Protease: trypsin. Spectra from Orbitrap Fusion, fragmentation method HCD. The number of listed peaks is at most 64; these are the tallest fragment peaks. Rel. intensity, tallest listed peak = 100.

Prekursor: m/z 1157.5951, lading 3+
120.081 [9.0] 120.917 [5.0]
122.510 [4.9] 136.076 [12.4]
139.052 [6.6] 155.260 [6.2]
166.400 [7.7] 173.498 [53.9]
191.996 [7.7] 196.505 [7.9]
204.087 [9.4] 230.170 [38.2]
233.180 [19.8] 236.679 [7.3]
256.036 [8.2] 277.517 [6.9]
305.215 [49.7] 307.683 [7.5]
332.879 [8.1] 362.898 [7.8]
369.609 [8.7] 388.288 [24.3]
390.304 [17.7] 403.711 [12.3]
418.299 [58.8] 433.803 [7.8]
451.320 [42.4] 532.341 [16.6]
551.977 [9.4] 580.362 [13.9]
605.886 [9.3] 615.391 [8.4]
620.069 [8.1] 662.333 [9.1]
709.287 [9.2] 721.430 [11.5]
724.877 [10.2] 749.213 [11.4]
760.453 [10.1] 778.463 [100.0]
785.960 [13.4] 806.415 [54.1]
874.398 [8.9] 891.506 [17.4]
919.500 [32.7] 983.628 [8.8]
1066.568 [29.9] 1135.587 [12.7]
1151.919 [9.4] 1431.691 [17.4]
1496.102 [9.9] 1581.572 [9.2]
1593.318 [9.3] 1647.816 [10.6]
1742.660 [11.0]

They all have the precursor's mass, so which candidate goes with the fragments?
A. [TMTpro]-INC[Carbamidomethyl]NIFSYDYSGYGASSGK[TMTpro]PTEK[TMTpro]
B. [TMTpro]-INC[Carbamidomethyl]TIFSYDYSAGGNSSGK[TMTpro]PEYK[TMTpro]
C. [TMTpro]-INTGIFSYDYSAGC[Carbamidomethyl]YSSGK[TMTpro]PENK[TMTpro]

Answer: A
Matched ions (b and y): 11 for A, 3 for B and 3 for C.

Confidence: 0.99
Fragment assignments: 120.081 -> F immonium | 136.076 -> Y immonium | 305.215 -> cleaved tag | 390.304 -> a1 | 418.299 -> b1 | 451.320 -> y1 | 532.341 -> b2 | 580.362 -> y2 | 605.886 -> y5²⁺ | 721.430 -> y8²⁺ | 760.453 -> y4-H2O | 778.463 -> y4 | 806.415 -> b4 | 891.506 -> a5 | 919.500 -> b5 | 1066.568 -> b6 | 1135.587 -> b7-H2O | 1151.919 -> prec-NH3³⁺ | 1431.691 -> b9